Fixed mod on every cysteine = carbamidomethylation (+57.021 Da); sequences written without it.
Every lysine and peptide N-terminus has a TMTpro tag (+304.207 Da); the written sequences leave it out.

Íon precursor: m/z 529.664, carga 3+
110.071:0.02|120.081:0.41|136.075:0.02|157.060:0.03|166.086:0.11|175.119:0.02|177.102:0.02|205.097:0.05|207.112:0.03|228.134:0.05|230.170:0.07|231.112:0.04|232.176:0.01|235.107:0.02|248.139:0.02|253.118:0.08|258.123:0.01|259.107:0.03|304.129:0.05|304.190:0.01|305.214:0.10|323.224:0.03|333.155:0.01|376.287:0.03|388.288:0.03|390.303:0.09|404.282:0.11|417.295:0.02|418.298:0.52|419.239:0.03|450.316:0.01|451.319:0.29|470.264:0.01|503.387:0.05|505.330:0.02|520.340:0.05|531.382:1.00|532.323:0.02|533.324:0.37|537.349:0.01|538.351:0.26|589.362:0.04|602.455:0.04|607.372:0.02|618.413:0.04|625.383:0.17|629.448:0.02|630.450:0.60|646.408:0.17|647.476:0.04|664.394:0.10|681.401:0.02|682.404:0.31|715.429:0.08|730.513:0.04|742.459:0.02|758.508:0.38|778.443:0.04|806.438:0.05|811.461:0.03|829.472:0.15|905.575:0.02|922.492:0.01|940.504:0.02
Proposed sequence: LIVQFGSSK (almost certain)
Cleavages seen: 8 of 8
Protein: Tryptophan--tRNA ligase, cytoplasmic (Wars1, P32921)
Residues: 107-115
Species: Mus musculus
Order not shown by the fragments: none
Matched peaks: 120.081 immonium F, 177.102 int. FG-CO, 205.097 int. FG, 228.134 int. VQ, 304.190 y3-H2O²⁺, 305.214 intact tag, 333.155 int. QFG, 390.303 a1, 418.298 b1, 451.319 y1, 470.264 y6-H2O²⁺, 503.387 a2, 520.340 y2-H2O, 531.382 b2, 538.351 y2, 602.455 a3, 607.372 y3-H2O, 625.383 y3, 630.450 b3, 664.394 y4-H2O, 682.404 y4, 730.513 a4, 758.508 b4, 811.461 y5-H2O, 829.472 y5, 905.575 b5, 940.504 y6-NH3

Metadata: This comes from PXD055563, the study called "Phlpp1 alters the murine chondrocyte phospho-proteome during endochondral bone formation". Species of origin: Mus musculus. Sample details: material: chondrocytes; extract: total protein (unenriched); fraction: 01. Cleavage enzyme: trypsin. The instrument used was Orbitrap Fusion Lumos.